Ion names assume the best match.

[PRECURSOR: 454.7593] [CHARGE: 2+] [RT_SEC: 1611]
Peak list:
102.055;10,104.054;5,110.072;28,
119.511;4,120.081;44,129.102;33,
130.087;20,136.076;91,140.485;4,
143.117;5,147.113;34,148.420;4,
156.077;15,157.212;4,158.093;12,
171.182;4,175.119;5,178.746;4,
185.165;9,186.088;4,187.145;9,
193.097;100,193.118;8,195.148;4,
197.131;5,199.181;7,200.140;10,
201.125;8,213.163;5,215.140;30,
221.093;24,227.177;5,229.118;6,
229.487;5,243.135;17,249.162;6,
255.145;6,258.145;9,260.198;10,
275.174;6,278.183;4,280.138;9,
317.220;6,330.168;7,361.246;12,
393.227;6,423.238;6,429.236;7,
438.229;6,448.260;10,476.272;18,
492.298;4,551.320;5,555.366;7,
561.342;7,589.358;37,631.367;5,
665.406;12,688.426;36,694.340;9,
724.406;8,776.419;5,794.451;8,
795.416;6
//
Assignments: y1+ +K = 147.113; y2+ +L = 260.198; y3+ +T = 361.246; y4+ +D = 476.272; y5+ +L = 589.358; y6+ +V = 688.426; b2+ +GY = 221.093; y1-H2O+ = 129.102; y1-NH3+ = 130.087; a2+ = 193.097; internal TL-CO = 187.145; internal TL-H2O = 197.131; internal LD-CO = 201.125; internal TL = 215.140; internal LD = 229.118; internal LDT = 330.168; internal VLDT = 429.236; immonium Y = 136.076
Peptide candidates:
  GYVLDTLK 99%
Monoisotopic mass: 907.5015 Da | Precursor error: +2.8 ppm | Explained intensity: 57% | Backbone bonds with an ion: 6 of 7 | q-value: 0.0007 | Measured neutral mass: 907.504 Da

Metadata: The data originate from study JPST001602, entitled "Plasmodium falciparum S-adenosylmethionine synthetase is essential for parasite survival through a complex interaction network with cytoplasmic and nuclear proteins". Sample details: organism: Plasmodium falciparum; strain: NF54; extract: streptavidin pull-down of biotinylated proteins; method: nanoLC-MS/MS Orbitrap Exploris 480 DDA positive mode. Proteins were subjected to digestion with trypsin. Fragmentation technique: HCD.